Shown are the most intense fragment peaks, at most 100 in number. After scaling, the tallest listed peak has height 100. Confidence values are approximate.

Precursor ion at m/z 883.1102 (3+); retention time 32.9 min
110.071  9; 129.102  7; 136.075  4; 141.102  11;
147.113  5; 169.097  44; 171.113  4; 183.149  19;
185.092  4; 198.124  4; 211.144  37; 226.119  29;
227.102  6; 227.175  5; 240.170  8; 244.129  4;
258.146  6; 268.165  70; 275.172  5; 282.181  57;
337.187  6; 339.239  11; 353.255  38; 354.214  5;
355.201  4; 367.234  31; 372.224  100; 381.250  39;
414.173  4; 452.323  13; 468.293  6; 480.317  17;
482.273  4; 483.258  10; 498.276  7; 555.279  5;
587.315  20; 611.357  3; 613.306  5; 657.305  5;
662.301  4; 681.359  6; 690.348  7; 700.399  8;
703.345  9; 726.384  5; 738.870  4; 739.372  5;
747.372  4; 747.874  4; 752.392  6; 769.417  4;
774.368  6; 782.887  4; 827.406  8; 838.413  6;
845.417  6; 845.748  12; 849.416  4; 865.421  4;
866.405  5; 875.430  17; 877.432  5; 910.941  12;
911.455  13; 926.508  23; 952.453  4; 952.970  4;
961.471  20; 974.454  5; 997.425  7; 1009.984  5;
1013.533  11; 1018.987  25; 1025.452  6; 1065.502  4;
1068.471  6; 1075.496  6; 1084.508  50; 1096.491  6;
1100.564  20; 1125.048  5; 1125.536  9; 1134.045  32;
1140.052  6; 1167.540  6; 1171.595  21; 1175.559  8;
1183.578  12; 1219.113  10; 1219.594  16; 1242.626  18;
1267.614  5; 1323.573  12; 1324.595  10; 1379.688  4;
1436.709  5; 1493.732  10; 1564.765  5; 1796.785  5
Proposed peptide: LPAVVMDTAGQAGGHAASSPEISQPQK
Match confidence: near certain
PTMs: none
Elemental formula: C112H183N33O39S
Calculated monoisotopic mass: 2646.3072 Da
Matched intensity: 81%
Cleavages seen: 22 of 26
Order not fixed by the main ion series: G10-Q11, S19-E21, S23-Q24
Peak annotations: 110.071 [immonium H] | 129.102 [y1-H2O] | 141.102 [int(PA-CO)] | 147.113 [y1] | 169.097 [int(PA)] | 171.113 [int(AV)] | 183.149 [a2] | 185.092 [int(SP)] | 198.124 [int(QP-CO)] | 211.144 [b2] | 226.119 [int(QP)] | 227.102 [int(PE)] | 258.146 [y2-NH3] | 268.165 [int(PAV)] | 275.172 [y2] | 282.181 [b3] | 353.255 [a4] | 354.214 [y3-H2O] | 355.201 [y3-NH3] | 367.234 [int(PAVV)] | 372.224 [y3] | 381.250 [b4] | 452.323 [a5] | 480.317 [b5] | 482.273 [y4-H2O] | 483.258 [y4-NH3] | 498.276 [int(PAVVM)] | 555.279 [int(PEISQ)] | 587.315 [y5] | 611.357 [b6] | 613.306 [y12-NH3 2+] | 690.348 [y13 2+] | 700.399 [y6] | 703.345 [b15 2+] | 726.384 [b7] | 738.870 [b16 2+] | 739.372 [b16 2+ isotope] | 747.372 [y15 2+] | 747.874 [y15 2+ isotope] | 774.368 [y16-NH3 2+] | 782.887 [y16 2+] | 838.413 [y17-NH3 2+] | 845.417 [y26 3+] | 845.748 [y26 3+ isotope] | 875.430 [y18 2+] | 877.432 [p-NH3 3+] | 910.941 [y19 2+] | 952.970 [y20-NH3 2+] | 961.471 [y20 2+] | 974.454 [b21 2+] | 1009.984 [y21-H2O 2+] | 1013.533 [y9] | 1018.987 [y21 2+] | 1075.496 [y22-H2O 2+] | 1084.508 [y22 2+] | 1100.564 [y10] | 1125.048 [y23-H2O 2+] | 1125.536 [y23-NH3 2+] | 1134.045 [y23 2+] | 1171.595 [y11] | 1183.578 [y24 2+] | 1242.626 [y12] | 1267.614 [y26 2+] | 1379.688 [y13] | 1436.709 [y14] | 1493.732 [y15] | 1564.765 [y16]

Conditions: Recorded for this sample: run type: standard. Fragmentation method: HCD. No biological sample was used; the peptides were synthesised.